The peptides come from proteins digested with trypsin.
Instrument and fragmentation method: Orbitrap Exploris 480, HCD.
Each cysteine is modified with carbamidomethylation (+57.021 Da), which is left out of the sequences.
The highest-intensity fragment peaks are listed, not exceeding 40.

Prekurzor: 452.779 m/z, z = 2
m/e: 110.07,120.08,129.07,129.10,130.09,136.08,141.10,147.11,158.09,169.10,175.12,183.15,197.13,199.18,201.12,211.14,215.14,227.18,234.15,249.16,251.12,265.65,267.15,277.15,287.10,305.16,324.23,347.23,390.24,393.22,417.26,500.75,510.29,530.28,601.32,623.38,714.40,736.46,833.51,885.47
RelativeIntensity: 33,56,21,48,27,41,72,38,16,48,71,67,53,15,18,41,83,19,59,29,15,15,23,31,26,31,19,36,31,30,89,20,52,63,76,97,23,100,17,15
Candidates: {"APLLYLSK": 0.99}
Molecular formula: C44H73N9O11; Theoretical neutral mass: 903.5430 Da; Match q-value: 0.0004; Observed mass: 903.543 Da; Stretches of unproven order: none
Identified fragments: 129.10 -> y1-H2O | 130.09 -> y1-NH3 | 136.08 -> imm(Y) | 141.10 -> a2 | 147.11 -> y1 | 169.10 -> b2 | 183.15 -> internal PL-CO | 199.18 -> internal LL-CO | 201.12 -> internal LS | 211.14 -> internal PL | 227.18 -> internal LL | 234.15 -> y2 | 249.16 -> internal LY-CO | 277.15 -> internal LY | 324.23 -> internal PLL | 347.23 -> y3 | 390.24 -> internal LLY | 417.26 -> y7++ | 510.29 -> y4 | 623.38 -> y5 | 736.46 -> y6 | 833.51 -> y7